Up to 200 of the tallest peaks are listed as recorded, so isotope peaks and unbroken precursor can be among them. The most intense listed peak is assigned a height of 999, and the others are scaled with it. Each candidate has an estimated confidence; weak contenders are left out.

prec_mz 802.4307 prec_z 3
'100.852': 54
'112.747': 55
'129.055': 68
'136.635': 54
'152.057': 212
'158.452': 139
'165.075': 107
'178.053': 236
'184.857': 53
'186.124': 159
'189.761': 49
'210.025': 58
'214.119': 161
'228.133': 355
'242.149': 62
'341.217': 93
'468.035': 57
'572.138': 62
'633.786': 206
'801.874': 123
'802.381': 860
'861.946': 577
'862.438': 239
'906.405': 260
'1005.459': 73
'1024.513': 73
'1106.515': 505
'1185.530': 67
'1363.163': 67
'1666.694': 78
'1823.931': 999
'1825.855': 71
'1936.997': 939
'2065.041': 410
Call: GAVIQLTPQTEAVRSEDAPVAPR
Probability: 60%
Precursor neutral mass: 2404.270 Da
Ions assigned: b3 at 228.133, int IQ at 242.149, b4 at 341.217, y16(2+) at 861.946, y19-NH3(2+) at 1024.513, y17 at 1823.931, y18 at 1936.997, y19 at 2065.041

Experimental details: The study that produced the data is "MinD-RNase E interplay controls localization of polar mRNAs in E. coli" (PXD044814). In terms of species, the sample is from Escherichia coli. Experimental condition: strain: chi1488 (minicell-producing); material: minicells (cell poles); extract: anti-GFP pull-down of MS2-GFP-bound RNA, on-bead tryptic digest. Protein cleavage by trypsin. Instrument | Q Exactive Plus. The peak lists were processed by MaxQuant, which moves fragments of known charge to their 1+ m/z.